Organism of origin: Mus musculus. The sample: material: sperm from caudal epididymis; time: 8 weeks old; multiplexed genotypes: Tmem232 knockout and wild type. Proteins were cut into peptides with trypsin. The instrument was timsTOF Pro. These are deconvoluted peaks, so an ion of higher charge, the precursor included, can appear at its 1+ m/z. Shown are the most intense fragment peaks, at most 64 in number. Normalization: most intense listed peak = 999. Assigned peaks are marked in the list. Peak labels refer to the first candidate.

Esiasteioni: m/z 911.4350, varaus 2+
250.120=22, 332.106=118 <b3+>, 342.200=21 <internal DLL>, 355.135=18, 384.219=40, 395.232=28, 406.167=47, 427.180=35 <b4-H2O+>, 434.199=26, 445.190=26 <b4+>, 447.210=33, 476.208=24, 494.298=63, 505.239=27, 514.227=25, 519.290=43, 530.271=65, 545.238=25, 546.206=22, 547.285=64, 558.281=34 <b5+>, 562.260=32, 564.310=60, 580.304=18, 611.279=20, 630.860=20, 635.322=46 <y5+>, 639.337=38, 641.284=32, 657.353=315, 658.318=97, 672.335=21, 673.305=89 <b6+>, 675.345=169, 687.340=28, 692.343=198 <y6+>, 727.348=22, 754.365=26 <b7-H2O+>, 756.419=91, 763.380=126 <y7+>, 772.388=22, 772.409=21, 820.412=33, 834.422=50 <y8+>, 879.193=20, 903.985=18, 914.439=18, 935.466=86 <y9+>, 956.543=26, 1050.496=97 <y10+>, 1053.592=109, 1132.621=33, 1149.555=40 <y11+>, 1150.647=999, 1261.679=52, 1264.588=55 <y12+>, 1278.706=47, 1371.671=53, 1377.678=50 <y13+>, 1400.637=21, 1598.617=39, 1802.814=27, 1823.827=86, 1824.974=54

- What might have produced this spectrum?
  SEDLLDVDTAAGGFQQR
Est. probability: 99%

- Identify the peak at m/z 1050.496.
  m/z 1050.496 = y10+; the last 10 residues (DTAAGGFQQR), charge 1+.

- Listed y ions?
  y5, y6, y7, y8, y9, y10, y11, y12 and y13.